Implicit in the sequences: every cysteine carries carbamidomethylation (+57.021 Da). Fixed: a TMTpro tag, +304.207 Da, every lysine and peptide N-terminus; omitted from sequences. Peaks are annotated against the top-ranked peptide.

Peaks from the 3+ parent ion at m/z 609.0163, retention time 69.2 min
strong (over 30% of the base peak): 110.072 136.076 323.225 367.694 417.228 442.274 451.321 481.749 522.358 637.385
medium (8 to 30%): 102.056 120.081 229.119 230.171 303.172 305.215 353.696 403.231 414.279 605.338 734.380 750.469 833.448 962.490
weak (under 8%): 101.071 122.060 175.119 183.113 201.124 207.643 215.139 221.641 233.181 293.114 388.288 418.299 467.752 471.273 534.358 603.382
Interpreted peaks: {"immonium E": 102.06, "immonium H": 110.07, "immonium Y": 136.08, "internal-EV-CO": 201.12, "b1++": 221.64, "internal-EV": 229.12, "internal-YE": 293.11, "b2++": 303.17, "tag ion": 305.22, "b3++": 367.69, "a1": 414.28, "b4++": 417.23, "b1": 442.27, "y1": 451.32, "b5++": 481.75, "y2": 522.36, "b2": 605.34, "y3": 637.39, "b3": 734.38, "y4": 750.47, "b4": 833.45, "b5": 962.49}
Rank 1: HYEVEILDAK
Reliability: confident, 99%
Other candidates: none found
Mods: only the fixed ones
Formula: C71[13C]14H135N15[15N]4O24
Calculated monoisotopic mass: 1824.0278 Da
Precursor mass error: -0.4 ppm
Bond coverage: 9 of 9
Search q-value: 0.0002
Protein: Very-long-chain enoyl-CoA reductase (TECR, Q9NZ01)
Measured neutral mass: 1824.027 Da
Order taken from the database: none

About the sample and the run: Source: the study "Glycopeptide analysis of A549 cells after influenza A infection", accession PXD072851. The digest was prepared with trypsin. Fragmented using HCD.